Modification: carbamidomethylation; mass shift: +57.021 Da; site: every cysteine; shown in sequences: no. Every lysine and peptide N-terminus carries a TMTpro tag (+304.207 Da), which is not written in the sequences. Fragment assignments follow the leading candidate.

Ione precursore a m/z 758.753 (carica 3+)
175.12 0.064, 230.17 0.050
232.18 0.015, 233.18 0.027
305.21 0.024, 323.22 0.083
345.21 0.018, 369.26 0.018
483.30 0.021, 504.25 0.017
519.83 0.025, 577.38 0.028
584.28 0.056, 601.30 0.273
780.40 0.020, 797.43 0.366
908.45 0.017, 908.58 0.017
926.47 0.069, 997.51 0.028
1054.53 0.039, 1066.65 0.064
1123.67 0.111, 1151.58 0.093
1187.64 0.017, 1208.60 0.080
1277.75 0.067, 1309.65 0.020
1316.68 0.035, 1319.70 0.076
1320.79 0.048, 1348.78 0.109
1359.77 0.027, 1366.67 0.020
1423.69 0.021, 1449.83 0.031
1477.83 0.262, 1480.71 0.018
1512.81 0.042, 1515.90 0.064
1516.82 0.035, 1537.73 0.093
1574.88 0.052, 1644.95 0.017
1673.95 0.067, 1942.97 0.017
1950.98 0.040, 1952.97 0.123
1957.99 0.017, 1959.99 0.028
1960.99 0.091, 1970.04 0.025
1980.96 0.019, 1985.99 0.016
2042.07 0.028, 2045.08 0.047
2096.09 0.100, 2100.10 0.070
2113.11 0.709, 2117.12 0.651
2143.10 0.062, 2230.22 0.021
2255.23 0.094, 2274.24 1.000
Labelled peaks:
2274.24,precursor
797.43,y8
601.30,y6
1477.83,b11
1123.67,b7
1348.78,b10
1151.58,y12
1537.73,y18
1208.60,y13
926.47,y9
1673.95,b13
1277.75,b9
175.12,y1
1066.65,b6
584.28,y6-NH3
1574.88,b12
1320.79,a10
1054.53,y11
1449.83,a11
997.51,y10
305.21,tag ion
483.30,b5^2+
1423.69,y16
1366.67,y15
780.40,y8-NH3
1309.65,y14
1480.71,y17
369.26,b1^2+
504.25,y5
908.45,y9-H2O
908.58,b4
Top hit: KGGGGTGPGAEPVPGASNR, almost certain, 99%
Monoisotopic mass: 2273.2373 Da | Matched intensity: 54% | Backbone bonds with an ion: 15 of 18 | Taxon: Rattus norvegicus | Order not shown by the fragments: G15-N18

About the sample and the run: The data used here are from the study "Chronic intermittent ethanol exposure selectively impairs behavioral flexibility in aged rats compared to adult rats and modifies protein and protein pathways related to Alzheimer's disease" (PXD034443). The biological source of the sample is Rattus norvegicus. The sample: material: hippocampus; time: aged (70 weeks old at start); tmt mix: ethanol gavage and water gavage rats; fraction: 6. The digestion used trypsin. Data acquired on Q Exactive HF.